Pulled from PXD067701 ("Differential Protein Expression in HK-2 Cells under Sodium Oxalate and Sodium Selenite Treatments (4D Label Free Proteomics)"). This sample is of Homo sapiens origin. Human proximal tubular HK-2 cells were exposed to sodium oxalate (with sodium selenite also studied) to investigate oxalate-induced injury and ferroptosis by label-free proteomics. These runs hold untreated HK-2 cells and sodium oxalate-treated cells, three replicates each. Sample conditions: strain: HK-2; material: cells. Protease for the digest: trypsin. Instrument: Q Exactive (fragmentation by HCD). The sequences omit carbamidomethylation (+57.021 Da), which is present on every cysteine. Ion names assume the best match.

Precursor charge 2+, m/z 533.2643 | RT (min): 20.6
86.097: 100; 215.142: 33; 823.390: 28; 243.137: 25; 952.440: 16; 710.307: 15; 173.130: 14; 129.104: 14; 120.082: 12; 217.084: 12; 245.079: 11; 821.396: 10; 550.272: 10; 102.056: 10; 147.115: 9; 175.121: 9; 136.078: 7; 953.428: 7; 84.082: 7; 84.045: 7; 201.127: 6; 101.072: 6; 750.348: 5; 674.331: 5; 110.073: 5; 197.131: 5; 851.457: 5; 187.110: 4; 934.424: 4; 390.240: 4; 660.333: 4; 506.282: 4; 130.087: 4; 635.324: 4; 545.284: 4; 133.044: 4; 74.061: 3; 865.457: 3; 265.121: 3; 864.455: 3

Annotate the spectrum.
147.115 -> y1, 390.240 -> y4, 550.272 -> y5, 710.307 -> y6, 823.390 -> y7, 952.440 -> y8, 243.137 -> b2, 129.104 -> y1-H2O, 130.087 -> y1-NH3, 187.110 -> y4-NH3^2+, 934.424 -> y8-H2O, 215.142 -> a2, 84.045 -> immonium E-H2O, 84.082 -> immonium K-NH3, 86.097 -> immonium L/I, 102.056 -> immonium E, 133.044 -> immonium C(cam)

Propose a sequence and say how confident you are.
IELCCGSVK (0.99)

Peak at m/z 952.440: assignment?
The peak at m/z 952.440 is the ion y8, which here means the last 8 residues (ELCCGSVK), charge 1+.

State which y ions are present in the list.
y1, y4, y5, y6, y7 and y8.

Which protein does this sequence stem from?
Sodium/potassium-transporting ATPase subunit alpha-1 (ATP1A1, P05023), residues 460 to 468.